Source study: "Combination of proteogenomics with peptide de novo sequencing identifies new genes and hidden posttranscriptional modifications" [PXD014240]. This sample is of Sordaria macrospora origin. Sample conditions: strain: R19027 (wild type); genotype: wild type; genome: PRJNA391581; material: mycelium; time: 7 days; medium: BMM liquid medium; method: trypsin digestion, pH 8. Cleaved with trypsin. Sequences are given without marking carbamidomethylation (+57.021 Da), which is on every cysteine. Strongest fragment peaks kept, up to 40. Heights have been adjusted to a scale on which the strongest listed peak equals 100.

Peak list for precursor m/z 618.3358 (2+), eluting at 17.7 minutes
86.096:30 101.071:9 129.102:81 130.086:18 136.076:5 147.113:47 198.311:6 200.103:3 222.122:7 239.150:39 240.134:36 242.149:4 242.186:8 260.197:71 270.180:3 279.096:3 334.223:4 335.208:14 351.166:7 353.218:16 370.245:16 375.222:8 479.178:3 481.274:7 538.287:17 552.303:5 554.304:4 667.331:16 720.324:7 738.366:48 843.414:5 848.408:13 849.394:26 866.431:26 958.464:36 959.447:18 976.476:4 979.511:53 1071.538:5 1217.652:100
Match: QKLQAEYDLK
How sure: near certain
Monoisotopic mass: 1234.6558 Da
Mass error: +1.0 ppm
Share of listed intensity explained: 81%
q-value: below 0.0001
From protein: Nucleoprotein TPR/MLP1 domain-containing protein (SMACR_00642, A0A8S8ZY40)
Taxon: Sordaria macrospora
Precursor neutral mass: 1234.657 Da
Fragment ions:
129.102: y1-H2O
260.197: y2
979.511: y8
738.366: y6
147.113: y1
239.150: b2-H2O
240.134: b2-NH3
958.464: b8-H2O
86.096: imm L/I
866.431: y7
849.394: y7-NH3
959.447: b8-NH3
130.086: y1-NH3
538.287: y4
667.331: y5
370.245: b3
353.218: b3-NH3
848.408: y7-H2O
101.071: a1
375.222: y3
242.186: y2-H2O
481.274: b4-NH3
1071.538: b9-H2O
136.076: imm Y
554.304: y9^2
242.149: internal-LQ
976.476: b8
200.103: internal-QA
279.096: internal-YD
479.178: internal-AEYD